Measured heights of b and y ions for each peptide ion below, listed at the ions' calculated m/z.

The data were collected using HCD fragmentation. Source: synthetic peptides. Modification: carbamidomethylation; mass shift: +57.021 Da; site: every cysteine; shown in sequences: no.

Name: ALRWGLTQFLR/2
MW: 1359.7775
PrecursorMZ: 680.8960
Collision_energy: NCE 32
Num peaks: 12
175.119 100 y1
185.128 24 b2
288.203 14 y2
341.230 39 b3
463.764 15 b8 2+
664.378 22 y5
798.462 15 b7
834.483 38 y7
926.521 25 b8
1020.562 76 y8
1073.589 23 b9
1186.673 27 b10

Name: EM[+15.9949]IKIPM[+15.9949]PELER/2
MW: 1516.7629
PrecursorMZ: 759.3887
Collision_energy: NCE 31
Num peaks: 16
175.119 15 y1
277.085 31 b2
304.162 2 y2
390.169 11 b3
417.246 7 y3
444.218 3 y7 2+
518.264 4 b4
564.808 7 y9 2+
621.350 3 y10 2+
631.348 27 b5
643.341 10 y5
728.401 2 b6
887.429 100 y7
1000.513 24 y8
1128.608 12 y9
1241.692 3 y10

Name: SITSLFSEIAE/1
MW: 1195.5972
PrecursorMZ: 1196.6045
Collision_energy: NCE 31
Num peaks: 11
201.123 87 b2
219.098 16 y2
302.171 100 b3
332.182 13 y3
389.203 61 b4
502.287 78 b5
649.356 59 b6
695.325 11 y6
736.388 22 b7
865.430 36 b8
978.514 18 b9

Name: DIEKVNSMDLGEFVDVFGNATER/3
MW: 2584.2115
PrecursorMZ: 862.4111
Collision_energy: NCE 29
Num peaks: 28
175.119 20 y1
229.118 11 b2
358.161 5 b3
405.209 11 y3
476.246 9 y4
486.256 4 b4
516.737 8 b9 2+
573.279 9 b10 2+
585.324 13 b5
590.289 18 y5
601.790 5 b11 2+
647.311 76 y6
666.311 11 b12 2+
699.367 10 b6
777.383 9 y14 2+
786.399 5 b7
789.379 7 b14 2+
794.379 100 y7
893.448 35 y8
917.440 9 b8
1008.474 82 y9
1032.467 26 b9
1107.543 33 y10
1145.551 12 b10
1202.572 6 b11
1254.611 14 y11
1331.615 32 b12
1440.675 4 y13

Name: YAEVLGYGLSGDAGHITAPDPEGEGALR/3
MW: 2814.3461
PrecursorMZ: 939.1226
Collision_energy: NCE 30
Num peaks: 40
175.119 8 y1
235.108 53 b2
288.203 1 y2
359.240 1 y3
364.150 80 b3
414.714 2 y8 2+
416.262 10 y4
463.219 28 b4
520.754 2 y10 2+
556.273 1 y11 2+
576.303 5 b5
602.326 10 y6
633.324 5 b6
731.368 1 y7
731.868 3 y14 2+
760.379 2 y15 2+
795.897 4 y16 2+
796.388 4 b7
828.421 100 y8
853.409 3 b8
853.411 3 y17 2+
881.921 4 y18 2+
925.437 10 y19 2+
943.448 3 y9
981.979 4 y20 2+
1010.490 23 y21 2+
1040.501 39 y10
1092.022 9 y22 2+
1111.538 19 y11
1120.533 36 y23 2+
1177.075 20 y24 2+
1200.553 6 b24 2+
1212.585 29 y12
1226.609 5 y25 2+
1291.130 1 y26 2+
1325.670 12 y13
1326.649 8 y27 2+
1462.729 3 y14
1519.750 4 y15
1590.787 3 y16

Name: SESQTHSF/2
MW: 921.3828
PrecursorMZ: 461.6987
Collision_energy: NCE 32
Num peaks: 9
166.086 19 y1
217.082 87 b2
253.118 12 y2
304.114 7 b3
390.177 51 y3
491.225 42 y4
619.283 12 y5
670.279 10 b6
706.315 100 y6

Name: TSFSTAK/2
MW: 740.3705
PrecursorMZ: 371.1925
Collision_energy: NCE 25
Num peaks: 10
147.113 12 y1
189.087 34 b2
218.150 7 y2
277.153 2 y5 2+
319.198 9 y3
320.669 2 y6 2+
336.155 2 b3
406.230 26 y4
553.298 100 y5
640.330 48 y6